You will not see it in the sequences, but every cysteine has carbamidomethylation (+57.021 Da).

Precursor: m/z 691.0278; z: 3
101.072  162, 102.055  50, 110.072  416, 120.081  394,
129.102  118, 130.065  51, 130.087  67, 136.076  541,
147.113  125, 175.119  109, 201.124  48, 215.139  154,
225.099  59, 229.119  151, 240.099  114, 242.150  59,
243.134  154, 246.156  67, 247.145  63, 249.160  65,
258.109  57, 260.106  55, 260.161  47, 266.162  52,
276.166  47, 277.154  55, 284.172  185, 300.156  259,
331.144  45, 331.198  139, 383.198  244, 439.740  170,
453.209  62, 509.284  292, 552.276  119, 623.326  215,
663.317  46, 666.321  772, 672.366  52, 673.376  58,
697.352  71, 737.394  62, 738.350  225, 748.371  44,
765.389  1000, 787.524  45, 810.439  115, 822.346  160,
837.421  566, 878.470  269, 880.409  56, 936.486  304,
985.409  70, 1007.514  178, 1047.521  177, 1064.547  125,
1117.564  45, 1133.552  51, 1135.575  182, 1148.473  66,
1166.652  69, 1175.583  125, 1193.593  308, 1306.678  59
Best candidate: HSLDVNVIQ(deam)QVVDNPQHK (secure, 99%)
Modifications: deamidation on Q9 | Elemental formula: C89H143N27O30 | Calculated monoisotopic mass: 2070.0494 Da | Explained intensity: 70% | Bonds covered: 14 of 17 | From protein: BPI fold-containing family A member 2 (BPIFA2, Q96DR5) | Taxon: Homo sapiens | Residues whose order the peaks leave open: H1-S2, L3-D4, P15-Q16
Peak assignments:
Q immonium: 101.07
H immonium: 110.07
y1-H2O: 129.10
y1-NH3: 130.09
y1: 147.11
int. SL: 201.12
int. IQ(deam)-CO: 215.14
b2: 225.10
int. LD: 229.12
int. IQ(deam): 243.13
int. Q(deam)Q: 258.11
y2-H2O: 266.16
y2: 284.17
b7++: 383.20
b8++: 439.74
b4: 453.21
y4: 509.28
b5: 552.28
y5: 623.33
b6: 666.32
a7: 737.39
y6: 738.35
b7: 765.39
y7: 837.42
b8: 878.47
y8: 936.49
b9: 1007.51
y9-NH3: 1047.52
y9: 1064.55
b10-H2O: 1117.56
b10: 1135.58
y10-H2O: 1175.58
y10: 1193.59
y11: 1306.68

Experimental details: Source species: Homo sapiens. Conditions of this sample: material: stimulated saliva; extract: LysC and trypsin digest; method: nano-LC C18 reversed phase, Q Exactive HF, top12 DDA HCD. Frag. method: HCD.